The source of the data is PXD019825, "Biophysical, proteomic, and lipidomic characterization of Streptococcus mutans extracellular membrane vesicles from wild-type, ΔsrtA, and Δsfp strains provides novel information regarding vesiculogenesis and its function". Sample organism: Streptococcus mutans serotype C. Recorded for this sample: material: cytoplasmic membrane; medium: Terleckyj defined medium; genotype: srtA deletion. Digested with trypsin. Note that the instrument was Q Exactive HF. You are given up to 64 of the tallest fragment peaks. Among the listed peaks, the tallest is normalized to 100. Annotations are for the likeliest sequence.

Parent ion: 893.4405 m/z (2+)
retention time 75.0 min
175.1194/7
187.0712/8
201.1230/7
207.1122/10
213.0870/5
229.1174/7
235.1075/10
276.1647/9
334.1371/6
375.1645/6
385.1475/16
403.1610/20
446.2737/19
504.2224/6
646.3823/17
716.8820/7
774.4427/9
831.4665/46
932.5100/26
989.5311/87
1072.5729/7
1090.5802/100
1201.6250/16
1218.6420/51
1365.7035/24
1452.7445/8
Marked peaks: 175.1194 -> y1, 187.0712 -> b2, 201.1230 -> int(SL), 207.1122 -> int(FS-CO), 235.1075 -> int(FS), 276.1647 -> y2, 334.1371 -> b3, 403.1610 -> b4-H2O, 446.2737 -> y4, 646.3823 -> y6, 774.4427 -> y8, 831.4665 -> y9, 932.5100 -> y10, 989.5311 -> y11, 1072.5729 -> y12-H2O, 1090.5802 -> y12, 1201.6250 -> y13-NH3, 1218.6420 -> y13, 1365.7035 -> y14, 1452.7445 -> y15
Possible identities:
1. EGFSFQTGTGGASLAVTR, probability 99%
Modified residues: none
Precursor mass error: -1.6 ppm
Cleavages seen: 13 of 17
Protein: Citrate lyase alpha chain (citF, A0AAX1K3X1)
Protein positions: 272-289
Organism: Streptococcus mutans
Neutral mass: 1784.866 Da